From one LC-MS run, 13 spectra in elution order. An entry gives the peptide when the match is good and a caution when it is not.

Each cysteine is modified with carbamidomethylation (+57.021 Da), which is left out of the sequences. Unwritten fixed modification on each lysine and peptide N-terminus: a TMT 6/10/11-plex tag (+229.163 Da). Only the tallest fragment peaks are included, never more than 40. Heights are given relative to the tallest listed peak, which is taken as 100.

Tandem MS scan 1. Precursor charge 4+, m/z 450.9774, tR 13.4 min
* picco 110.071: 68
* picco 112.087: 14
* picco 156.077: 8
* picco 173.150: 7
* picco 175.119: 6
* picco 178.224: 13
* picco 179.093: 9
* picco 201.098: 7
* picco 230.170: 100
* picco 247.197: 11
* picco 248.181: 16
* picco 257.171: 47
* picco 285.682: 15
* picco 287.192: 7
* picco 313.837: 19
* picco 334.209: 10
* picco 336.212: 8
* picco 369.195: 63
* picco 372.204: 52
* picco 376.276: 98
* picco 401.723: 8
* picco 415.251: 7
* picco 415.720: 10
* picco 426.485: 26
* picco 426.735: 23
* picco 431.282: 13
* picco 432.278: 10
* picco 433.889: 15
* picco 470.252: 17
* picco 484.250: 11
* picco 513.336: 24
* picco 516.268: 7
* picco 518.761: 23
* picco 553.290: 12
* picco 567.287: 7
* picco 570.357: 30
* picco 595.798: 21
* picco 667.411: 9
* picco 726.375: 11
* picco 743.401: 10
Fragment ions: 376.276 (y(1) +K) | 513.336 (y(2) +H) | 257.171 (y(2)(2+)) | 570.357 (y(3) +G) | 285.682 (y(3)(2+)) | 667.411 (y(4) +P) | 334.209 (y(4)(2+)) | 287.192 (b(1) +G) | 415.251 (b(2) +Q) | 743.401 (b(5) +RGD) | 372.204 (b(5)(2+)) | 415.720 (b(6)(2+) +S) | 484.250 (b(7)(2+) +H) | 726.375 (b(5)-17) | 518.761 (b(8)-98(2+)) | 567.287 (b(9)-98(2+)) | 595.798 (b(10)-98(2+)) | 426.485 (parent-98(4+)) | 110.071 (Imm-H) | 112.087 (Imm-R-17) | 230.170 (cleaved tag) | 426.735 (parent-98(4+) 13C)
Matches: {"GQRGDSHS[Phospho]PGHK": 0.98}
Molecular formula: C66[13C]8H120N23[15N]2O25P
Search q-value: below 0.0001
Protein: Serine/arginine repetitive matrix protein 2 (Srrm2, Q8BTI8)
Stretches of unproven order: R3-D5

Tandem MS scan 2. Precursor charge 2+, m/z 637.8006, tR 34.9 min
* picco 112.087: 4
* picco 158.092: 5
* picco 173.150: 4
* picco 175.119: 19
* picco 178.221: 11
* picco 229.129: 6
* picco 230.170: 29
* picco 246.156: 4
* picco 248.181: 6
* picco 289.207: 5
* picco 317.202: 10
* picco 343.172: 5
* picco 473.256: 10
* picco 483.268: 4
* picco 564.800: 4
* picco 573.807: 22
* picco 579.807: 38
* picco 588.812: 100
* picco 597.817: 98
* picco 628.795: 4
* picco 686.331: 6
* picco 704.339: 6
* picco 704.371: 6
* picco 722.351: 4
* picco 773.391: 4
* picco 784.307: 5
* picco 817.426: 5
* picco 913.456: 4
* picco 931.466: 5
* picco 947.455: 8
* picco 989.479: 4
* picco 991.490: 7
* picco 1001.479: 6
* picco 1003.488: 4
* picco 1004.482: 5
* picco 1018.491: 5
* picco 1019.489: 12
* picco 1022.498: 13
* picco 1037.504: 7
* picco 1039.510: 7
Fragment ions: 175.119 (y(1) +R) | 246.156 (y(2) +A) | 704.371 (y(7)) | 317.202 (b(1) +S) | 158.092 (y(1)-17) | 229.129 (y(2)-17) | 343.172 (y(3)-17) | 773.391 (y(8)-98) | 473.256 (b(3)-98) | 704.339 (b(6)-98) | 784.307 (b(6)-18) | 817.426 (b(7)-98) | 931.466 (b(8)-98) | 289.207 (a(1)) | 588.812 (parent-98(2+)) | 628.795 (parent-18(2+)) | 112.087 (Imm-R-17) | 230.170 (cleaved tag)
Matches: {"SSS[Phospho]SGSLNAR": 0.70, "SS[Phospho]SSGSLNAR": 0.25}
The site of the modification is ambiguous.
Protein: Coiled-coil domain-containing protein 186 (Ccdc186, Q8C9S4)

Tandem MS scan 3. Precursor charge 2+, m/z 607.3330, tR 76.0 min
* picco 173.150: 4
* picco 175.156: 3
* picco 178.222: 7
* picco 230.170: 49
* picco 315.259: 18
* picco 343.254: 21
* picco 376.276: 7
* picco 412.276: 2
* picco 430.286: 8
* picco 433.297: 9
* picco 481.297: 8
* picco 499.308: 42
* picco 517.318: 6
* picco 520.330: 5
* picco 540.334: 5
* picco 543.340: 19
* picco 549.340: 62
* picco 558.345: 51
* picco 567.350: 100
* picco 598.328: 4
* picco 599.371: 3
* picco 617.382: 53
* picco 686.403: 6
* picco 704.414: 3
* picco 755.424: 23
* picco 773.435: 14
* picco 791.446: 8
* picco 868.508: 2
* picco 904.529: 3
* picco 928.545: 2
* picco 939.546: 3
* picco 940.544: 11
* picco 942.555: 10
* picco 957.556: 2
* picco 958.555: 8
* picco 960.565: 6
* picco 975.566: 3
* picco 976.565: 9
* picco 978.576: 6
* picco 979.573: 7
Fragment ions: 376.276 (y(1) +K) | 433.297 (y(2) +G) | 520.330 (y(3) +S) | 617.382 (y(4) +P) | 343.254 (b(1) +I) | 430.286 (b(2) +S) | 599.371 (y(4)-18) | 686.403 (y(5)-98) | 773.435 (y(6)-98) | 412.276 (b(2)-18) | 499.308 (b(3)-98) | 315.259 (a(1)) | 558.345 (parent-98(2+)) | 598.328 (parent-18(2+)) | 230.170 (cleaved tag)
Matches: {"ISS[Phospho]PSGK": 0.95}
Molecular formula: C44[13C]8H91N10[15N]2O18P
Protein: AHNAK nucleoprotein (Ahnak, E9Q616)
Stretches of unproven order: none

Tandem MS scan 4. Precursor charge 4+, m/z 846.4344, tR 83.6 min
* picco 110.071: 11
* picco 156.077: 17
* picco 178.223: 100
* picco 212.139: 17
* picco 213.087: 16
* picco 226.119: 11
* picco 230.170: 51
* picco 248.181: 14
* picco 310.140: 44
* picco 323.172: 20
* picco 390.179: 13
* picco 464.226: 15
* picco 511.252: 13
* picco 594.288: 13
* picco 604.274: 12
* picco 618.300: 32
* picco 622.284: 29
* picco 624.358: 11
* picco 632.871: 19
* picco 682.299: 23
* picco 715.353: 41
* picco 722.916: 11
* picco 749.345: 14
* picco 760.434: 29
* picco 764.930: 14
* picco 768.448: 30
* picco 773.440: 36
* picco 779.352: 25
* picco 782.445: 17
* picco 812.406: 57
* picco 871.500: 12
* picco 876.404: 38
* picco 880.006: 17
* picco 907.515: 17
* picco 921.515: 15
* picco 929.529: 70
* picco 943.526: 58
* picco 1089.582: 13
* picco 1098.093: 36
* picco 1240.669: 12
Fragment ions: 156.077 (y(1) +H) | 682.299 (y(6)) | 779.352 (y(7) +P) | 390.179 (y(7)(2+)) | 876.404 (y(8) +P) | 749.345 (y(14)(2+)) | 632.871 (b(10)(2+)) | 782.445 (b(13)(2+) +PTT) | 943.526 (b(16)(2+) +PPQ) | 1098.093 (b(19)(2+) +PPD) | 464.226 (y(4)-64) | 618.300 (y(6)-64) | 715.353 (y(7)-64) | 812.406 (y(8)-64) | 624.358 (b(10)-17(2+)) | 722.916 (b(12)-18(2+)) | 773.440 (b(13)-18(2+)) | 1089.582 (b(19)-17(2+)) | 310.140 (internal-PPD) | 323.172 (internal-PPQ) | 622.284 (internal-PPDPSQ) | 110.071 (Imm-H) | 230.170 (cleaved tag)
Matches: {"GRRPTTPAPTPTTPPQPPDPSQPPPGPM[Oxidation]QH": 0.90}
Molecular formula: C145[13C]4H233N42[15N]O45S
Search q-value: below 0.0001
Protein: E3 ubiquitin-protein ligase PPP1R11 (Ppp1r11, Q8K1L5)
Stretches of unproven order: G1-T10, P11-T13, P14-Q16, P17-D19, P20-Q22, P25-Q29

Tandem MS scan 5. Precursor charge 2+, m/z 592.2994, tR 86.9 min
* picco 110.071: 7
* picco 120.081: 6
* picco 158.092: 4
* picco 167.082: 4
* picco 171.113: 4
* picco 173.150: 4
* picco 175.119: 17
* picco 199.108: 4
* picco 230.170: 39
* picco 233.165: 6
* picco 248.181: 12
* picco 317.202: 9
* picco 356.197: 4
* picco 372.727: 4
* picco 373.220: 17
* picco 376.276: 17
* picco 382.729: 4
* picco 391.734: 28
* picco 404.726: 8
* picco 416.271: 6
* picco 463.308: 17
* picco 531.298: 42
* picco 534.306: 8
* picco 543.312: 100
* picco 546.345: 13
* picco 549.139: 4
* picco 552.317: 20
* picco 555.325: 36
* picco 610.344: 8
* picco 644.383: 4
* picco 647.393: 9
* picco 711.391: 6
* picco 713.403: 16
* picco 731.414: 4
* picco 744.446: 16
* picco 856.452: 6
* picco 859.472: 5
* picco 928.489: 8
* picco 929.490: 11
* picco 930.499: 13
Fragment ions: 175.119 (y(1) +R) | 373.220 (y(3) +PT) | 317.202 (b(1) +S) | 416.271 (b(2) +V) | 531.298 (b(3) +D) | 644.383 (b(4) +I) | 158.092 (y(1)-17) | 356.197 (y(3)-17) | 555.325 (y(5)-98) | 713.403 (b(5)-98) | 543.312 (parent-98(2+)) | 171.113 (internal-PT-28) | 199.108 (internal-PT) | 230.170 (cleaved tag)
Matches: {"SVDIS[Phospho]PTR": 0.99}
Molecular formula: C44[13C]4H84N12[15N]O19P
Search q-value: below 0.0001
Protein: FERM domain-containing protein 4A (Frmd4a, Q8BIE6)
Stretches of unproven order: P6-T7

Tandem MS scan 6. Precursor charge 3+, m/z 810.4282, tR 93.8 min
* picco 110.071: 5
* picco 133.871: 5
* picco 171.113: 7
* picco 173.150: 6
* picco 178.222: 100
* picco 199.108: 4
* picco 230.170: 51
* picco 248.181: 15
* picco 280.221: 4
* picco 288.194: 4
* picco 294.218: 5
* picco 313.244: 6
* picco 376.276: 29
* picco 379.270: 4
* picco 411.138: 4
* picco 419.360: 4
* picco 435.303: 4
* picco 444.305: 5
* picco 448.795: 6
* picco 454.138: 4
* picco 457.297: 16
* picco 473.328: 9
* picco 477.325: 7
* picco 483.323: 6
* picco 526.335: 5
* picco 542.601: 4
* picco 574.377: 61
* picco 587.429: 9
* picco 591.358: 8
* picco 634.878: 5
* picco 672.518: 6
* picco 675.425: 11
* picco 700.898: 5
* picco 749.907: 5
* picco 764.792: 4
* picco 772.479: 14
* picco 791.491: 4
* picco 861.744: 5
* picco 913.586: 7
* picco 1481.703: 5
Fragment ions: 376.276 (y(1) +K) | 477.325 (y(2) +T) | 574.377 (y(3) +P) | 675.425 (y(4) +T) | 772.479 (y(5) +P) | 587.429 (b(1) +K) | 294.218 (b(1)(2+)) | 379.270 (b(3)(2+) +LG) | 913.586 (b(5)-98) | 457.297 (b(5)-98(2+)) | 672.518 (a(2)) | 230.170 (cleaved tag)
Matches: {"KLGSS[Phospho]PTSSCNPTPTK": 0.85, "KLGS[Phospho]SPTSSCNPTPTK": 0.10}
The site of the modification is ambiguous.
Molecular formula: C92[13C]12H177N23[15N]3O35PS
Protein: Cytospin-B (Specc1, Q5SXY1)
Stretches of unproven order: L2-G3, S4-N11

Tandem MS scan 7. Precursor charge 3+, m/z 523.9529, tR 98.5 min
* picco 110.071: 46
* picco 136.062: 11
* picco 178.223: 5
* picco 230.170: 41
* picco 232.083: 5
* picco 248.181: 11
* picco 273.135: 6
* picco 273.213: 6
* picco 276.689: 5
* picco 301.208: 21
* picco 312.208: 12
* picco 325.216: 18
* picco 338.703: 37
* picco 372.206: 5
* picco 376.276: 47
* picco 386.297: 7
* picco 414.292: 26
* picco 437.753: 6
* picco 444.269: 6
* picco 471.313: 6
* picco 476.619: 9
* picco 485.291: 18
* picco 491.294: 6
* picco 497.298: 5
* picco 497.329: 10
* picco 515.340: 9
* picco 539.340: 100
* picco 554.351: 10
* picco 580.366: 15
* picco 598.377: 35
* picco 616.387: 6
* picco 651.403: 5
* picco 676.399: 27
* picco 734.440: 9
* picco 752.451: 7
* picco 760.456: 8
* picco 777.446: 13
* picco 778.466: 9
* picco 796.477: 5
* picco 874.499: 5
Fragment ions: 376.276 (y(1) +K) | 539.340 (y(2) +Y) | 676.399 (y(3) +H) | 338.703 (y(3)(2+)) | 777.446 (y(4) +T) | 874.499 (y(5) +P) | 437.753 (y(5)(2+)) | 301.208 (b(1) +A) | 414.292 (b(2) +L) | 515.340 (b(3) +T) | 497.329 (b(3)-18) | 598.377 (b(4)-98) | 796.477 (b(6)-98) | 273.213 (a(1)) | 386.297 (a(2)) | 491.294 (parent-98(3+)) | 110.071 (Imm-H) | 230.170 (cleaved tag)
Matches: {"ALTT[Phospho]PTHYK": 0.95, "ALT[Phospho]TPTHYK": 0.05}
The site of the modification is ambiguous.
Molecular formula: C63[13C]8H115N14[15N]2O21P
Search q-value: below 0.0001
Protein: Nuclear pore complex protein Nup98-Nup96 (Nup98, Q6PFD9)
Stretches of unproven order: none

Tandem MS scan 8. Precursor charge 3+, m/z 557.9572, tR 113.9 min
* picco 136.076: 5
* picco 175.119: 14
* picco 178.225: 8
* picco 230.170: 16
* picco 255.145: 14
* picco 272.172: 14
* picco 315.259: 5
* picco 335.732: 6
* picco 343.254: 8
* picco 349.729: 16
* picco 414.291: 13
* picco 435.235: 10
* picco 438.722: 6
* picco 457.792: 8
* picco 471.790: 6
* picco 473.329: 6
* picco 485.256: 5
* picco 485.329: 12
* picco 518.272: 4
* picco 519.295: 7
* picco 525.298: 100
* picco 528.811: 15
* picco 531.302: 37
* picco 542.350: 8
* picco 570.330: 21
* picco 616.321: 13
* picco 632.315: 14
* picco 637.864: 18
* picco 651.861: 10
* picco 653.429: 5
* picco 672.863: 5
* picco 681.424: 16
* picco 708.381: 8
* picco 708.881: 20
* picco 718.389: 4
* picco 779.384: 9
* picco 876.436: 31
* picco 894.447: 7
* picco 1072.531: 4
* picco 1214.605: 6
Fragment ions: 175.119 (y(1) +R) | 272.172 (y(2) +P) | 435.235 (y(3) +Y) | 343.254 (b(1) +L) | 414.291 (b(2) +A) | 485.329 (b(3) +A) | 542.350 (b(4) +G) | 349.729 (b(5)(2+) +R) | 471.790 (b(7)(2+) +PF) | 528.811 (b(8)(2+) +N) | 255.145 (y(2)-17) | 518.272 (y(4)-98) | 632.315 (y(5)-98) | 779.384 (y(6)-98) | 876.436 (y(7)-98) | 438.722 (y(7)-98(2+)) | 616.321 (y(11)-98(2+)) | 681.424 (b(5)-17) | 570.330 (b(9)-98(2+)) | 651.861 (b(10)-98(2+)) | 315.259 (a(1)) | 525.298 (parent-98(3+)) | 136.076 (Imm-Y) | 230.170 (cleaved tag)
Matches: {"LAAGRPFNT[Phospho]YPR": 0.99}
Molecular formula: C70[13C]4H116N20[15N]O21P
Protein: Serine/threonine-protein kinase PAK 4 (Pak4, Q8BTW9)
Stretches of unproven order: P6-F7

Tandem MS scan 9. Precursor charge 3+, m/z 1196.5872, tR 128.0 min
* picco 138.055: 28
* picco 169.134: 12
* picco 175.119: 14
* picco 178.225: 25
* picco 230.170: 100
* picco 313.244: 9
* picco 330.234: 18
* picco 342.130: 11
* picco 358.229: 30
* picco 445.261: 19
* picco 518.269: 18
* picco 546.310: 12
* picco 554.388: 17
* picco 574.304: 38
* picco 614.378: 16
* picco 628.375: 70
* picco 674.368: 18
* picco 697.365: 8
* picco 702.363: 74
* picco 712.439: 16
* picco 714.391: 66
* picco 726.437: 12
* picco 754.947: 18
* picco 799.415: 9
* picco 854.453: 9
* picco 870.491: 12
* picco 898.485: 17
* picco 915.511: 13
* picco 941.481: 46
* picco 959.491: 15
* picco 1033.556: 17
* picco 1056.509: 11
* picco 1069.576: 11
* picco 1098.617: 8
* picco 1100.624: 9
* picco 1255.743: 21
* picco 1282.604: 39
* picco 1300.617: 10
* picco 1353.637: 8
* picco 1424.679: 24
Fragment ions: 175.119 (y(1) +R) | 518.269 (y(4) +SQQ) | 714.391 (y(6) +PV) | 358.229 (b(1) +Q) | 445.261 (b(2) +S) | 574.304 (b(3) +E) | 702.363 (b(4) +Q) | 799.415 (b(5) +P) | 898.485 (b(6) +V) | 1255.743 (b(7) +K) | 628.375 (b(7)(2+)) | 726.437 (b(9)(2+) +PV) | 754.947 (b(10)(2+) +G) | 1033.556 (b(15)(2+)) | 697.365 (y(6)-17) | 854.453 (y(8)-98) | 941.481 (y(9)-98) | 1056.509 (y(10)-98) | 1282.604 (y(12)-98) | 1353.637 (y(13)-98) | 1424.679 (y(14)-98) | 330.234 (a(1)) | 546.310 (a(3)) | 674.368 (a(4)) | 870.491 (a(6)) | 342.130 (internal-PED) | 554.388 (internal-PVK) | 230.170 (cleaved tag)
Matches: {"QSEQPVKPVGPVMDDAAPEDSAS[Phospho]PVSQQR": 0.95}
Molecular formula: C143[13C]8H246N39[15N]2O55PS
Stretches of unproven order: P8-V9, P11-D15, A16-S23, P24-V25, S26-Q28

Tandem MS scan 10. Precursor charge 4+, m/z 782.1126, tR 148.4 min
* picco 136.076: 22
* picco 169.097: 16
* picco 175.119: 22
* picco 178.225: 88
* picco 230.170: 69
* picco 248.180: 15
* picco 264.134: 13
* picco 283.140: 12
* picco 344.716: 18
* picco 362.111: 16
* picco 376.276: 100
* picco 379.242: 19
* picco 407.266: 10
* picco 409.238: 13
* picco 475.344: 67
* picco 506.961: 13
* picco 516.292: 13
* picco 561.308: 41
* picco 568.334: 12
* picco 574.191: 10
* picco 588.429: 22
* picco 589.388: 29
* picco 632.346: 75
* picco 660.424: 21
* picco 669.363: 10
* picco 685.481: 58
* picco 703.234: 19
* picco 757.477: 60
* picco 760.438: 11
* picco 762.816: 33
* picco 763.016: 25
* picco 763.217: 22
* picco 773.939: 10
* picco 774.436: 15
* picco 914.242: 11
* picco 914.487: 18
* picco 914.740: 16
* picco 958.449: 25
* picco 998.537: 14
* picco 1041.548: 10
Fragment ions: 376.276 (y(1) +K) | 475.344 (y(2) +V) | 589.388 (y(3) +N) | 660.424 (y(4) +A) | 757.477 (y(5) +P) | 379.242 (y(5)(2+)) | 561.308 (b(3) +TTE) | 632.346 (b(4) +A) | 958.449 (b(7)-98) | 283.140 (internal-PAN) | 362.111 (internal-PPS[Phospho]) | 574.191 (internal-PPS[Phospho]PD) | 703.234 (internal-PPS[Phospho]PDE) | 230.170 (cleaved tag)
Matches: {"TTEAPCS[Phospho]PGSQQPPS[Phospho]PDELPANVK": 0.65, "TTEAPCS[Phospho]PGS[Phospho]QQPPSPDELPANVK": 0.20}
The site of the modification is ambiguous.
Protein: Isoform 1 of Protein scribble homolog (Scrib, Q80U72-1)

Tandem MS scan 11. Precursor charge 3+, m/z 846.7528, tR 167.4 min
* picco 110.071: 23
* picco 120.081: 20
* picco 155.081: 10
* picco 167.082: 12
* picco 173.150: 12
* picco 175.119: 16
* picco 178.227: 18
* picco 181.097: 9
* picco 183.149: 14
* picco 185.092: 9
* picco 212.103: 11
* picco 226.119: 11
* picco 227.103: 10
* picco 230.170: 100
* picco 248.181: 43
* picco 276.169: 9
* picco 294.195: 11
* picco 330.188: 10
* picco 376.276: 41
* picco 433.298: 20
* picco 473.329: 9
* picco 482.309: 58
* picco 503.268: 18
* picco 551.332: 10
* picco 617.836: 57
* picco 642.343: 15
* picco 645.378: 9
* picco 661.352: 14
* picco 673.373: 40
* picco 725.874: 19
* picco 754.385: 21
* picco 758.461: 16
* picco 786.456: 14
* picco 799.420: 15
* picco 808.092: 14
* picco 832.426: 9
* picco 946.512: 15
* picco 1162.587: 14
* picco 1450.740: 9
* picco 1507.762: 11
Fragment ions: 175.119 (y(1) +R) | 482.309 (y(4) +PPL) | 330.188 (b(4)(2+)) | 617.836 (b(9)(2+)) | 661.352 (b(10)(2+) +S) | 1450.740 (b(11) +E) | 725.874 (b(11)(2+)) | 1507.762 (b(12) +G) | 754.385 (b(12)(2+)) | 551.332 (y(5)-98) | 276.169 (y(5)-98(2+)) | 642.343 (b(4)-17) | 120.081 (Imm-F) | 230.170 (cleaved tag)
Matches: {"TGRDLFSLDSEGPSPTS[Phospho]PPLR": 0.85}
Molecular formula: C104[13C]4H174N28[15N]O39P
Protein: PAXIP1-associated glutamate-rich protein 1A (Pagr1a, Q99L02)
Stretches of unproven order: T1-D4, L5-D9, P13-S17, P18-L20

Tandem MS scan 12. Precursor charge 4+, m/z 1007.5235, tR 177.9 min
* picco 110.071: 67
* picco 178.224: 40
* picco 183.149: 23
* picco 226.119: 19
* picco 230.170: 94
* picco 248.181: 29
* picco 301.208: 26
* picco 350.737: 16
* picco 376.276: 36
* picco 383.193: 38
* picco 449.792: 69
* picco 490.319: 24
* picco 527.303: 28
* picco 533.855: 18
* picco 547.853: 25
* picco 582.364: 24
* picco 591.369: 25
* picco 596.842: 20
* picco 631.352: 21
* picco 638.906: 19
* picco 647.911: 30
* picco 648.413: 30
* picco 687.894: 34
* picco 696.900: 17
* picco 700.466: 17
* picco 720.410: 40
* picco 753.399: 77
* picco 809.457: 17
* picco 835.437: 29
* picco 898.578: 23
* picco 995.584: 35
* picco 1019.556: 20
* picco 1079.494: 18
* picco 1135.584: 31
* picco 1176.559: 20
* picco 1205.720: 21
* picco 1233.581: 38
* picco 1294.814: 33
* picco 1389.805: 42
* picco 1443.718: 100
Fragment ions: 376.276 (y(1) +K) | 490.319 (y(2) +N) | 720.410 (y(4) +TE) | 835.437 (y(5) +D) | 1176.559 (y(8) +PED) | 1233.581 (y(9) +G) | 1443.718 (y(11) +PI) | 596.842 (b(6)(2+)) | 696.900 (b(8)(2+) +SL) | 809.457 (b(10)(2+) +PQ) | 898.578 (b(4)-98) | 449.792 (b(4)-98(2+)) | 547.853 (b(6)-98(2+)) | 591.369 (b(7)-98(2+)) | 631.352 (b(7)-18(2+)) | 1294.814 (b(8)-98) | 647.911 (b(8)-98(2+)) | 687.894 (b(8)-18(2+)) | 1019.556 (b(15)-98(2+)) | 226.119 (internal-PQ) | 110.071 (Imm-H) | 230.170 (cleaved tag) | 648.413 (b(8)-98(2+) 13C)
Matches: {"EKIS[Phospho]PVSLPQCATGEVVHIPIGPEDDTENK": 0.90}
Molecular formula: C164[13C]12H288N40[15N]3O59PS
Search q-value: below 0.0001
Protein: Proliferation marker protein Ki-67 (Mki67, E9PVX6)
Stretches of unproven order: E1-V6, S7-L8, P9-Q10, C11-I19, P20-I21, P23-D25, T27-E28

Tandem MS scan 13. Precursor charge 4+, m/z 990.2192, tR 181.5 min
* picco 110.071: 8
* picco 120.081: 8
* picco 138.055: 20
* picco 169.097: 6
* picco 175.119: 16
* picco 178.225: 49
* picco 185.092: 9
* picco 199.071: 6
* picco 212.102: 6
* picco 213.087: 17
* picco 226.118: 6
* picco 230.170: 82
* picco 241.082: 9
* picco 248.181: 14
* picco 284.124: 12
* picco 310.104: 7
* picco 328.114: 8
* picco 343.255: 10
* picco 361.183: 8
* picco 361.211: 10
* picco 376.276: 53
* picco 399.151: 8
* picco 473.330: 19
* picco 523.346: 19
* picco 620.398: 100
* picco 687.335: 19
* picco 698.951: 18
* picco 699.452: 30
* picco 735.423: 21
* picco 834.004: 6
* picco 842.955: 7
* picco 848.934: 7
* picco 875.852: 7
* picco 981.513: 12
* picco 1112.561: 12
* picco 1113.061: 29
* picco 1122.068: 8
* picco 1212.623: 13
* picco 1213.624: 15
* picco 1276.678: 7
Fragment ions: 376.276 (y(1) +K) | 523.346 (y(2) +F) | 620.398 (y(3) +P) | 735.423 (y(4) +D) | 361.211 (b(1) +M) | 687.335 (b(4)-98) | 842.955 (b(11)-98(2+)) | 981.513 (b(13)-98(2+)) | 1112.561 (b(15)-98(2+)) | 284.124 (internal-PDA) | 328.114 (internal-DPD) | 399.151 (internal-DPDA) | 120.081 (Imm-F) | 230.170 (cleaved tag) | 1113.061 (b(15)-98(2+) 13C)
Matches: {"MQES[Phospho]PKLSQQSYNFDPDACEESLDPFK": 0.75, "MQESPKLS[Phospho]QQSYNFDPDACEESLDPFK": 0.10, "MQESPKLSQQS[Phospho]YNFDPDACEESLDPFK": 0.05}
The site of the modification is ambiguous.
Protein: Transforming acidic coiled-coil-containing protein 2 (Tacc2, Q9JJG0)

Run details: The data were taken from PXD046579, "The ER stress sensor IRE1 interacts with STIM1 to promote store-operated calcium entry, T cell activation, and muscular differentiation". Sample: Mus musculus. Conditions of this sample: strain: mouse embryonic fibroblasts; material: cells; medium: 25 mM glucose medium; extract: Fe-NTA phosphopeptide enrichment; mixed genotypes: IRE1 knockout and IRE1 knockout with IRE1-HA re-expression. Enzyme used for proteolysis: trypsin. The fragmentation method was HCD, and the measurements were made on Orbitrap Fusion Lumos.